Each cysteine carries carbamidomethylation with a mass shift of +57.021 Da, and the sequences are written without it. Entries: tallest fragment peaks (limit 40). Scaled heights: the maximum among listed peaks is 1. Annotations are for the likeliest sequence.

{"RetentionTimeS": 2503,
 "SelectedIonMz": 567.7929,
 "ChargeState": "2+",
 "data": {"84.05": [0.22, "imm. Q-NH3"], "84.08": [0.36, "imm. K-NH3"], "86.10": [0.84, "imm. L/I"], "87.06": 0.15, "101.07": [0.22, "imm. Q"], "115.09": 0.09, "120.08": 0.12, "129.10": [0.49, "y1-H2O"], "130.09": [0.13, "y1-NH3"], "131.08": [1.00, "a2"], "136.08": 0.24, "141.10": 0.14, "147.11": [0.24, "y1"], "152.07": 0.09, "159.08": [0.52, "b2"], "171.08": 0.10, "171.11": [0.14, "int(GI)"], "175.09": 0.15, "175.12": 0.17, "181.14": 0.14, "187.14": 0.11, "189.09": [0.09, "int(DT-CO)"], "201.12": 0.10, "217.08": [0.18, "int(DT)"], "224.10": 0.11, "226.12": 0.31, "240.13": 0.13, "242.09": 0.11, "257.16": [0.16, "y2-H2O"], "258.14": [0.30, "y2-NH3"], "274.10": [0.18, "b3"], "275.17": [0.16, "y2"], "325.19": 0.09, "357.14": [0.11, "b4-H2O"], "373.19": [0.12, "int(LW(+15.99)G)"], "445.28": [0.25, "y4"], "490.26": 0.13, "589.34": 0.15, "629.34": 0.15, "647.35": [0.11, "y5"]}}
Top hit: SADTLW(+15.99)GIQK
Match probability: 0.90
Modified residues: oxidation on W6 | Calculated monoisotopic mass: 1133.5717 Da | Share of listed intensity explained: 68% | Bond coverage: 6 of 9 | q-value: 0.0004 | From protein: L-lactate dehydrogenase A chain (LDHA, P00338) | Species: Homo sapiens | Stretches of unproven order: S1-A2, T4-L5, G7-I8

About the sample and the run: organism=Homo sapiens. Recorded for this sample: material: skin, inner arm (sun-protected); extract: cellular fraction (NaCl/CHAPS). The protease used was trypsin. The experiment used LTQ Orbitrap Velos as its mass spectrometer.